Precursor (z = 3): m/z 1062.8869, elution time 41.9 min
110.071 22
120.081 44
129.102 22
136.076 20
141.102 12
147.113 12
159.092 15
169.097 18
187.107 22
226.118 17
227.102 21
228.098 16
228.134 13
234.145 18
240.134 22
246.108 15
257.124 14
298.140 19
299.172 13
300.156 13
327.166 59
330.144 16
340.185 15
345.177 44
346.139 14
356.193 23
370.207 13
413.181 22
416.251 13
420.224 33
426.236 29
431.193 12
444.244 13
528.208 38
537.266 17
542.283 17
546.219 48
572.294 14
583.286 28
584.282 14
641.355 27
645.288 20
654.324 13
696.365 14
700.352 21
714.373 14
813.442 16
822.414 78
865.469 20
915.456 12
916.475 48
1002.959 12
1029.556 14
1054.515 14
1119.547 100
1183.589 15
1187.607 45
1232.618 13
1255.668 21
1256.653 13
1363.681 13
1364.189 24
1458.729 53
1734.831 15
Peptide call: VSGTVQQLPAVHHVFQPELPAEPAAYWSK
Reliability: 0.99
Mods: none
Formula: C148H220N38O41
Calculated mass: 3185.6298 Da
Matched intensity: 68%
Species: Homo sapiens
Measured neutral mass: 3185.639 Da
Matched peaks: 110.071 is immonium H, 120.081 is immonium F, 129.102 is y1-H2O, 136.076 is immonium Y, 147.113 is y1, 159.092 is immonium W, 169.097 is b2-H2O, 187.107 is b2, 226.118 is b3-H2O, 227.102 is internal-PE, 228.098 is internal-SGT-H2O, 228.134 is internal-VQ, 234.145 is y2, 240.134 is internal-PAA, 246.108 is internal-SGT, 257.124 is internal-QQ, 298.140 is internal-PAE, 327.166 is b4-H2O, 340.185 is internal-PEL, 345.177 is b4, 356.193 is internal-VQQ, 370.207 is internal-QQL, 416.251 is a5, 420.224 is y3, 426.236 is b5-H2O, 444.244 is b5, 537.266 is internal-PAEPAA, 542.283 is internal-PAVHH, 583.286 is y4, 641.355 is internal-PAVHHV, 654.324 is y5, 813.442 is b8, 822.414 is y7, 1119.547 is y10, 1187.607 is y21++, 1363.681 is y24-NH3++, 1364.189 is y24-NH3++ 13C, 1458.729 is y13

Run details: Sample species: Homo sapiens. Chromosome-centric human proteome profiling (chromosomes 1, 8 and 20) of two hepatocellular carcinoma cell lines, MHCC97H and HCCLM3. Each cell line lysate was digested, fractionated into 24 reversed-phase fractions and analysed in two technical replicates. Conditions of this sample: run type: fraction series; strain: MHCC97H; material: cells; health: hepatocellular carcinoma; method: Q Exactive, data-dependent LC-MS/MS. The technique used to fragment the peptides was HCD.